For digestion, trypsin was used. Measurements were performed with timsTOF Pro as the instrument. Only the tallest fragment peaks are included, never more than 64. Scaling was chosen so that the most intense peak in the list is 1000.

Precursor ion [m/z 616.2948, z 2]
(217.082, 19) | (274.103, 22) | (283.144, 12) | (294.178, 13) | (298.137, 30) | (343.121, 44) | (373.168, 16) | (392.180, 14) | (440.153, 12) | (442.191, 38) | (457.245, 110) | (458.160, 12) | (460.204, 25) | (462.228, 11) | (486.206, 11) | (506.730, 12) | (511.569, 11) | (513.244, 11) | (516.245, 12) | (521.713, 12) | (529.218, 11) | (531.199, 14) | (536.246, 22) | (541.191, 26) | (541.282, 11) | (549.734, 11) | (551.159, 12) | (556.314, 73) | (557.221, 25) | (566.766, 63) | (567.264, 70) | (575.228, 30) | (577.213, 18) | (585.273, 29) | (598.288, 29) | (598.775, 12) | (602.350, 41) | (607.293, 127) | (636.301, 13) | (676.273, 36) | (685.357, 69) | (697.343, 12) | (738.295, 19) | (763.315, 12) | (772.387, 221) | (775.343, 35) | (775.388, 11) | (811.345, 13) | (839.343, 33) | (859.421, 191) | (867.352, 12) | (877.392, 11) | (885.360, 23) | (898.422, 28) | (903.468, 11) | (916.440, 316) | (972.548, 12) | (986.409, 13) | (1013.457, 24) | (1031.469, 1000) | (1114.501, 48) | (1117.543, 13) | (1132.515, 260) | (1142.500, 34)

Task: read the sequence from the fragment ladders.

Precursor record: m/z 616.2948 | charge 2+ | neutral mass 1230.575 Da.

Starting from water plus a proton (19.018), the y series reads from the C-terminus:
y2 294.178: +275.160 = a gap, perhaps F + K
y3 457.245: +163.067 = Y
y4 556.314: +99.069 = V
y5 685.357: +129.043 = E
y6 772.387: +87.030 = S
y7 859.421: +87.034 = S
y8 916.440: +57.019 = G
y9 1031.469: +115.029 = D
y10 1132.515: +101.046 = T
From the last y ion to the whole peptide (MH+): 99.07 = V

b ladder from the N-terminus, baseline proton = 1.007:
b 373.168: +372.161 = perhaps W + W
b 460.204: +87.036 = S
b 676.273: +216.069 = a gap, perhaps D + T, or E + S
b 775.343: +99.070 = V
MH+ less water exceeds the last b ion by 438.23, corresponding to a gap of unknown composition

The steps fix VTDGSSEVY<gap 275.160>, where a mass stands for residues that they leave open.

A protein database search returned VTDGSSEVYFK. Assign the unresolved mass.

FK weighs 275.163, for the gap of 275.160.
Its calculated mass is 1230.577 Da, and the precursor gives 1230.575.

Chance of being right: 0.99
Annotation:
- y2, 294.178
- y3, 457.245
- y4, 556.314
- y5, 685.357
- y6, 772.387
- y7, 859.421
- y8, 916.440
- y9, 1031.469
- y10, 1132.515
- y10^2+, 566.766
- b4, 373.168
- b5, 460.204
- b7, 676.273
- b8, 775.343
- y8-H2O, 898.422
- y9-H2O, 1013.457
- y10-H2O, 1114.501
- b3-H2O, 298.137
- b5-H2O, 442.191
- parent-H2O^2+, 607.293
- internal-TD, 217.082
- internal-TDG, 274.103
- internal-EVY, 392.180
- y10^2+ iso1, 567.264